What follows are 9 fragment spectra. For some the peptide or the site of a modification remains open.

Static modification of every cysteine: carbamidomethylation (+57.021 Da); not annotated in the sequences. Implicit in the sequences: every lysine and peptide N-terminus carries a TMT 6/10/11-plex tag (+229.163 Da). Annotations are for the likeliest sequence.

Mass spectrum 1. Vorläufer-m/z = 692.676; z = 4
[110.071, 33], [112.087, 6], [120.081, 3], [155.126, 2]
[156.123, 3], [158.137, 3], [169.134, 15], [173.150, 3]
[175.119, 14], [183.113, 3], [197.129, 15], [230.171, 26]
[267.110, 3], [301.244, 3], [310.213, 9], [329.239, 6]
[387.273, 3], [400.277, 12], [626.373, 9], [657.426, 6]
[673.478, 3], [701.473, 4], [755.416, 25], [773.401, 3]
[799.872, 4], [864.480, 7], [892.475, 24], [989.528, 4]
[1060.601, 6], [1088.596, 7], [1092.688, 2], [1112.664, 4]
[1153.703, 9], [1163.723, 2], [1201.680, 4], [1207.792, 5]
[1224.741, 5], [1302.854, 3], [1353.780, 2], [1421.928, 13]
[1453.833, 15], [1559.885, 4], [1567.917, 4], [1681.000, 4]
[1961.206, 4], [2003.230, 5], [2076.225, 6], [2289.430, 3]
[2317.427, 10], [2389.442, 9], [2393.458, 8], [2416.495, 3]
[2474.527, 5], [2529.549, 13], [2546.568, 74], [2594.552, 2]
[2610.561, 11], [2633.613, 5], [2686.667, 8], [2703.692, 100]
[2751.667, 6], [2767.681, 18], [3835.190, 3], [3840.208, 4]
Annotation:
  175.119 y1 +R
  387.273 y3 +VI
  701.473 b2 +NK
  1302.854 b5 +PFK
  626.373 y5-H2O
  1153.703 y8-H2O
  2003.230 y13-CH4SO
  2317.427 b12-CH4SO
  2416.495 b13-CH4SO
  673.478 a2
  2767.681 parent
  112.087 R-NH3 immonium
  120.081 F immonium
  230.171 cleaved tag
Interpretation: NKPFKFM(+15.99)LGKQEVIR (prob. 0.90)
Mods: oxidation on M7 | Molecular formula: C117[13C]16H219N27[15N]4O29S | Matched intensity: 18% | Measured neutral mass: 2766.675 Da

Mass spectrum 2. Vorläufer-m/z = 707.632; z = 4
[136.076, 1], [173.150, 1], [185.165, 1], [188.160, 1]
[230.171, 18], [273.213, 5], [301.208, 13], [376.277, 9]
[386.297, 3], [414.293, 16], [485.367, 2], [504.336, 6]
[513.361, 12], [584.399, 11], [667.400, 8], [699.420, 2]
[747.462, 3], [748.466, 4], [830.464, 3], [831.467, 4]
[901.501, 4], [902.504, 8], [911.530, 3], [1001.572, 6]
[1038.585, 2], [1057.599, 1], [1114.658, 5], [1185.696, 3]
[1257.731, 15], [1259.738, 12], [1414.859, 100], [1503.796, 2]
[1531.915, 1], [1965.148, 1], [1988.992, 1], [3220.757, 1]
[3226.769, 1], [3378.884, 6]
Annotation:
  376.277 y1 +K
  1503.796 b8
  1988.992 b12
  136.076 Y immonium
  230.171 cleaved tag
Interpretation: YLETSKYCPICDVQVHK (prob. 0.60)
Measured neutral mass: 2826.499 Da

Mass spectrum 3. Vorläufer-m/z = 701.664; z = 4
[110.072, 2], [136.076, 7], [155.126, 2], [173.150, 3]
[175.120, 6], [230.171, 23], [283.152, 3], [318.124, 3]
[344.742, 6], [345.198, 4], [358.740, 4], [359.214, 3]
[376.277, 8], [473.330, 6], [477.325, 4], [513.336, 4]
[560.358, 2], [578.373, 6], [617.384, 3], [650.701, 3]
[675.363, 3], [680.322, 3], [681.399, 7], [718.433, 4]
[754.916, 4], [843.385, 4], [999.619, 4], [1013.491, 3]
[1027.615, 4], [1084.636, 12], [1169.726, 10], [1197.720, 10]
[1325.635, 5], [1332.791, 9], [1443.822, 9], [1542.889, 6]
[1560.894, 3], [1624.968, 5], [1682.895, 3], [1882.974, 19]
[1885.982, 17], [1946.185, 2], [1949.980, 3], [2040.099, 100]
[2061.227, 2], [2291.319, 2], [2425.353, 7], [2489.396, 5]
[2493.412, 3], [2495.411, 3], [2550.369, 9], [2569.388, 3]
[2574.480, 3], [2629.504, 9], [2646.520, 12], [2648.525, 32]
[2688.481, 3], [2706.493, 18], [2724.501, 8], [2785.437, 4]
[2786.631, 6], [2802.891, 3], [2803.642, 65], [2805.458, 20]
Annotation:
  376.277 y1 +K
  513.336 y2 +H
  345.198 b1 +D
  2061.227 b13
  2291.319 b15 +TE
  2803.642 parent
  110.072 H immonium
  230.171 cleaved tag
Interpretation: DISTLNSGKKSLETEHK (prob. 0.50)
Measured neutral mass: 2802.627 Da

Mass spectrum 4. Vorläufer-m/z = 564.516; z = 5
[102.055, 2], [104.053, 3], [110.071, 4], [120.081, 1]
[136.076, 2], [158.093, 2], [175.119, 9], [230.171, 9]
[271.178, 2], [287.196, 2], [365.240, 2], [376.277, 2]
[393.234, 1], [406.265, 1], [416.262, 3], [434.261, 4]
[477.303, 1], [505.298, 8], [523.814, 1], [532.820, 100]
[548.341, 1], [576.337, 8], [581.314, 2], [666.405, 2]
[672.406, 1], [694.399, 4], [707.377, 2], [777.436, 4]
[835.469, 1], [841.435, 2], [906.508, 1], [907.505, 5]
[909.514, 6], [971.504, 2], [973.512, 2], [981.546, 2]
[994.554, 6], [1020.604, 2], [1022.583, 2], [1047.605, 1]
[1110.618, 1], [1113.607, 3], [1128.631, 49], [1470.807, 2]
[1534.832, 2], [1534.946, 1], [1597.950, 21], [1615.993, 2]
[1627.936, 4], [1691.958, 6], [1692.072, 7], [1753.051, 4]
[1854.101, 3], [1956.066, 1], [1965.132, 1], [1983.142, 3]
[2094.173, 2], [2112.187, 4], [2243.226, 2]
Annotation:
  175.119 y1 +R
  416.262 y3 +LQ
  1615.993 y9
  1753.051 y10 +H
  1854.101 y11 +T
  1983.142 y12 +E
  2112.187 y13 +E
  2243.226 y14 +M
  434.261 b2 +GF
  505.298 b3 +A
  576.337 b4 +A
  707.377 b5 +M
  158.093 y1-NH3
  1965.132 y12-H2O
  2094.173 y13-H2O
  1113.607 y14-NH3^2
  406.265 a2
  477.303 a3
  548.341 a4
  102.055 E immonium
  104.053 M immonium
  110.071 H immonium
  120.081 F immonium
  230.171 cleaved tag
Interpretation: GFAAMEETHQKKIEDLQR (prob. 0.99)
Mods: only the fixed ones | Molecular formula: C115[13C]12H207N30[15N]3O36S | Matched intensity: 25% | Source protein: Myosin phosphatase Rho-interacting protein (MPRIP, Q6WCQ1) | Residues: 727-744 | Measured neutral mass: 2817.544 Da

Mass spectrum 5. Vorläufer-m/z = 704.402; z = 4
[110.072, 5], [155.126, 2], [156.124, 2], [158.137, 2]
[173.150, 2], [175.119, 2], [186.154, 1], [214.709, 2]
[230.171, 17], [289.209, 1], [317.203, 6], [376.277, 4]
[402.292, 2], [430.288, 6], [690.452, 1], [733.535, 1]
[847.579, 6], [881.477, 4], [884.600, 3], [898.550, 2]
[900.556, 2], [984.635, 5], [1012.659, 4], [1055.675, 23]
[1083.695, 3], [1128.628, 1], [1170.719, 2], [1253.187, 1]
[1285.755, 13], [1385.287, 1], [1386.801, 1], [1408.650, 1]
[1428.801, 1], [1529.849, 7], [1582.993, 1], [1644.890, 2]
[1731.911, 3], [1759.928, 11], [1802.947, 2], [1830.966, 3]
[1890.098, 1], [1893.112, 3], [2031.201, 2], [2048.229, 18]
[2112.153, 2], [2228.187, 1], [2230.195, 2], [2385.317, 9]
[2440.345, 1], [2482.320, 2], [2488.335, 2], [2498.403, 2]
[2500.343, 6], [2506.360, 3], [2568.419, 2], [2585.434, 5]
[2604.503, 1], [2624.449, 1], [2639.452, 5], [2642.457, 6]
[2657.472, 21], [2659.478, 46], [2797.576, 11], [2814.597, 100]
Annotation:
  376.277 y1 +K
  733.535 y2 +K
  847.579 y3 +N
  984.635 y4 +H
  1055.675 y5 +A
  1428.801 y9
  1529.849 y10 +T
  1731.911 y12 +SD
  1802.947 y13 +A
  2385.317 y16 +PKQ
  2498.403 y17 +L
  317.203 b1 +S
  430.288 b2 +L
  884.600 b4 +PK
  1012.659 b5 +Q
  1083.695 b6 +A
  1170.719 b7 +S
  1285.755 b8 +D
  1386.801 b9 +T
  1644.890 b12 +GSN
  1759.928 b13 +D
  1830.966 b14 +A
  289.209 a1
  402.292 a2
  2814.597 parent
  110.072 H immonium
  230.171 cleaved tag
Interpretation: SLPKQASDTGSNDAHNKK (prob. 0.99)
Mods: only the fixed ones | Molecular formula: C109[13C]16H208N30[15N]4O38 | Matched intensity: 59% | Source protein: Calpastatin (CAST, P20810) | Residues: 65-82 | Measured neutral mass: 2813.579 Da

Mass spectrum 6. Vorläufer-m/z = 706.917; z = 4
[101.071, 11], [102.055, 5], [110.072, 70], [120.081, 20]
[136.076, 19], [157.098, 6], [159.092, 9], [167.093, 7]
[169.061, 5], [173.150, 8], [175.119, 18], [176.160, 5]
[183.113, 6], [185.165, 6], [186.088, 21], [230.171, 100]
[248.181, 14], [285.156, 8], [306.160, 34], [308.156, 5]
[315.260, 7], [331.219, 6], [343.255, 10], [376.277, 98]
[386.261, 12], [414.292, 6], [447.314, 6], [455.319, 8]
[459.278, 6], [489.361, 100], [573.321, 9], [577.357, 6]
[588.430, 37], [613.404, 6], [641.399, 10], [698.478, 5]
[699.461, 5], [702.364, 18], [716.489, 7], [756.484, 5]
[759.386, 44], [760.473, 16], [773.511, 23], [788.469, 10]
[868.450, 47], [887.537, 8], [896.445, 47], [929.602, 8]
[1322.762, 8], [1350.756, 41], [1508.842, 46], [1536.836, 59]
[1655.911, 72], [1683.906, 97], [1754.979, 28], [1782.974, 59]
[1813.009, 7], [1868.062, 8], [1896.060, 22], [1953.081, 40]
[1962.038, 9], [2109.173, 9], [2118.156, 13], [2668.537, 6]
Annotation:
  376.277 y1 +K
  489.361 y2 +I
  588.430 y3 +V
  716.489 y4 +Q
  773.511 y5 +G
  929.602 y7 +GV
  331.219 b1 +T
  459.278 b2 +Q
  573.321 b3 +N
  702.364 b4 +E
  759.386 b5 +G
  896.445 b6 +H
  1350.756 b8 +PK
  1536.836 b9 +W
  1683.906 b10 +F
  1782.974 b11 +V
  1896.060 b12 +L
  1953.081 b13 +G
  2109.173 b15 +VG
  698.478 y4-H2O
  699.461 y4-NH3
  756.484 y5-NH3
  868.450 a6
  1322.762 a8
  1508.842 a9
  1655.911 a10
  1754.979 a11
  1868.062 a12
  157.098 internal GV
  186.088 internal GQ
  285.156 internal VGQ
  455.319 internal PK
  641.399 internal PKW
  788.469 internal PKWF
  887.537 internal PKWFV
  101.071 Q immonium
  102.055 E immonium
  110.072 H immonium
  120.081 F immonium
  159.092 W immonium
  230.171 cleaved tag
Interpretation: TQNEGHPKWFVLGVGQVIK (prob. 0.99)
Mods: only the fixed ones | Molecular formula: C123[13C]12H213N30[15N]3O32 | Matched intensity: 84% | Source protein: Peptidyl-prolyl cis-trans isomerase FKBP7 (FKBP7, Q9Y680) | Residues: 76-94 | Measured neutral mass: 2823.639 Da

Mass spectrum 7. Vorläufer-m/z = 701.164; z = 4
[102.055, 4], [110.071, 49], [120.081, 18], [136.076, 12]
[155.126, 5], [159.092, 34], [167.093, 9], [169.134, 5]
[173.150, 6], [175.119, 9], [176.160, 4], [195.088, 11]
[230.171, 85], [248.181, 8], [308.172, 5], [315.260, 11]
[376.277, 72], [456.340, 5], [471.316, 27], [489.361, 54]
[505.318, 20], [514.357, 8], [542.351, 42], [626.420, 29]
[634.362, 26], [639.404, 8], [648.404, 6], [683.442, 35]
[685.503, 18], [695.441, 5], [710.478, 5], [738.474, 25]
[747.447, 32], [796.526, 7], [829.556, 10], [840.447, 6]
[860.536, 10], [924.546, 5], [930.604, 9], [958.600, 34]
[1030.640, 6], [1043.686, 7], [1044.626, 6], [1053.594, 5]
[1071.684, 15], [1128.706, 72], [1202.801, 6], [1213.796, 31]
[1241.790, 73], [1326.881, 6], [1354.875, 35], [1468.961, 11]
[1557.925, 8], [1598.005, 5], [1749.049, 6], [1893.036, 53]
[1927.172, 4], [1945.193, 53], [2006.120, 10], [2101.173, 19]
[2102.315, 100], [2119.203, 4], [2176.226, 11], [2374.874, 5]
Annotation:
  376.277 y1 +K
  489.361 y2 +L
  626.420 y3 +H
  683.442 y4 +G
  796.526 y5 +L
  1749.049 y11
  471.316 b2 +LQ
  542.351 b3 +A
  639.404 b4 +P
  738.474 b5 +V
  924.546 b6 +W
  1053.594 b7 +E
  1557.925 b9 +FK
  1893.036 b12 +YGD
  2006.120 b13 +L
  2119.203 b14 +L
  2176.226 b15 +G
  315.260 a1
  514.357 a3
  710.478 a5
  167.093 internal GH-CO
  195.088 internal GH
  308.172 internal LGH
  102.055 E immonium
  110.071 H immonium
  120.081 F immonium
  136.076 Y immonium
  159.092 W immonium
  230.171 cleaved tag
Interpretation: LQAPVWEFKYGDLLGHLK (prob. 0.99)
Mods: only the fixed ones | Molecular formula: C126[13C]12H212N27[15N]3O31 | Matched intensity: 49% | Source protein: Bis(monoacylglycero)phosphate synthase CLN5 (CLN5, O75503) | Residues: 97-114 | Measured neutral mass: 2800.627 Da

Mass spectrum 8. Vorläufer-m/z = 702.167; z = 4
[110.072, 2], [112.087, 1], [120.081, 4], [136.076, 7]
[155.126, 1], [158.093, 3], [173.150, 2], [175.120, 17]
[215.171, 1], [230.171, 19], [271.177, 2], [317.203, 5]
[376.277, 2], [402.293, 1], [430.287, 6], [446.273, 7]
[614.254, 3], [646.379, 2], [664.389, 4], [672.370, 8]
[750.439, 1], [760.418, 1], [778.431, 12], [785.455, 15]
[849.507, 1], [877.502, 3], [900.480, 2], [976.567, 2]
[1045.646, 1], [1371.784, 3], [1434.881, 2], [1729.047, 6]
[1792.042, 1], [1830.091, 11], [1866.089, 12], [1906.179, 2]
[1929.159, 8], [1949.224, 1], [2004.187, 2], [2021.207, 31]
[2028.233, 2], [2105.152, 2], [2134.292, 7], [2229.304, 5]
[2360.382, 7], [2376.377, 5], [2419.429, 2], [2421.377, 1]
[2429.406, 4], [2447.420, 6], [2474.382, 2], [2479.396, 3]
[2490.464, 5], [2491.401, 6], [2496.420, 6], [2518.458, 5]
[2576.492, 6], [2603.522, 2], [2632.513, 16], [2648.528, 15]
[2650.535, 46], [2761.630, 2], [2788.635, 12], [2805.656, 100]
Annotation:
  175.120 y1 +R
  446.273 y4 +SAL
  672.370 y6 +PE
  785.455 y7 +L
  900.480 y8 +D
  1371.784 y10 +NK
  1729.047 y11 +K
  1830.091 y12 +T
  1929.159 y13 +V
  2028.233 y14 +V
  2229.304 y16 +SN
  2376.377 y17 +F
  317.203 b1 +S
  430.287 b2 +L
  664.389 b4 +FS
  778.431 b5 +N
  877.502 b6 +V
  976.567 b7 +V
  1434.881 b9 +TK
  1906.179 b11 +NK
  2021.207 b12 +D
  2134.292 b13 +L
  2360.382 b15 +PE
  2447.420 b16 +S
  2518.458 b17 +A
  158.093 y1-NH3
  271.177 y2-NH3
  646.379 b4-H2O
  760.418 b5-H2O
  2004.187 b12-NH3
  2429.406 b16-H2O
  402.293 a2
  750.439 a5
  849.507 a6
  2419.429 a16
  2490.464 a17
  2805.656 parent
  112.087 R-NH3 immonium
  120.081 F immonium
  230.171 cleaved tag
Interpretation: SLFSNVVTKNKDLPESALR (prob. 0.99)
Mods: only the fixed ones | Molecular formula: C117[13C]12H216N29[15N]3O36 | Matched intensity: 68% | Source protein: Bifunctional purine biosynthesis protein ATIC (ATIC, P31939) | Residues: 398-416 | Measured neutral mass: 2804.639 Da

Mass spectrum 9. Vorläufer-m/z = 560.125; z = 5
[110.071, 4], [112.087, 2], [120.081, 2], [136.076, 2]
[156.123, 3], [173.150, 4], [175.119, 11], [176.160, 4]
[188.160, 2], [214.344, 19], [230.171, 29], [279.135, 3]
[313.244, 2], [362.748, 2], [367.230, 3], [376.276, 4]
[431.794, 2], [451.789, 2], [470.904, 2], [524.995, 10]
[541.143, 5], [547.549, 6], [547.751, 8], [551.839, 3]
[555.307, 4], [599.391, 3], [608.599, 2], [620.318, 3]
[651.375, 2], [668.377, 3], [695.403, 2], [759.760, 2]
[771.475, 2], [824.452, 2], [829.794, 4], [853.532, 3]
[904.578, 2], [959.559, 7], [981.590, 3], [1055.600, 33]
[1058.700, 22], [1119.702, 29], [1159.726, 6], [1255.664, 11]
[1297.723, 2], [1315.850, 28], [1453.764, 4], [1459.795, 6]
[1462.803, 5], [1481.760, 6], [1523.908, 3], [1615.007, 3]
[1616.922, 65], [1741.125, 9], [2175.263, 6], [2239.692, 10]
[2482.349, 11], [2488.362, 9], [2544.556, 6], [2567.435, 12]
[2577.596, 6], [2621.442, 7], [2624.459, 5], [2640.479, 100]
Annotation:
  376.276 y1 +K
  431.794 y3^2 +EK
  1058.700 y5 +PV
  1315.850 y7 +TR
  771.475 y9^2 +PE
  367.230 b1 +H
  362.748 b2^2 +K
  853.532 b3 +E
  981.590 b4 +Q
  1255.664 b6 +CN
  1481.760 b8 +PE
  599.391 y6-NH3^2
  1453.764 a8
  110.071 H immonium
  112.087 R-NH3 immonium
  230.171 cleaved tag
Interpretation: HKEQCNPETRPVEKK (prob. 0.98)
Mods: only the fixed ones | Molecular formula: C110[13C]16H210N30[15N]4O34S | Matched intensity: 22% | Source protein: Zinc finger HIT domain-containing protein 3 (ZNHIT3, Q15649) | Residues: 38-52 | Measured neutral mass: 2795.589 Da

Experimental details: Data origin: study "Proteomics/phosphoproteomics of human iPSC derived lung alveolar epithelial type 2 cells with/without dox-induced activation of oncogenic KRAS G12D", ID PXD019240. The sample was prepared from Homo sapiens. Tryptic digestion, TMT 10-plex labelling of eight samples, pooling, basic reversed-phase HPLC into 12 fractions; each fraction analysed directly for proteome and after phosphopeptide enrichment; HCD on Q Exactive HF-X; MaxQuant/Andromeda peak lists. The proteins had been digested by trypsin. Mass spectrometer: Q Exactive HF-X. Where isotope peaks gave a fragment's charge, it was converted to its singly charged m/z.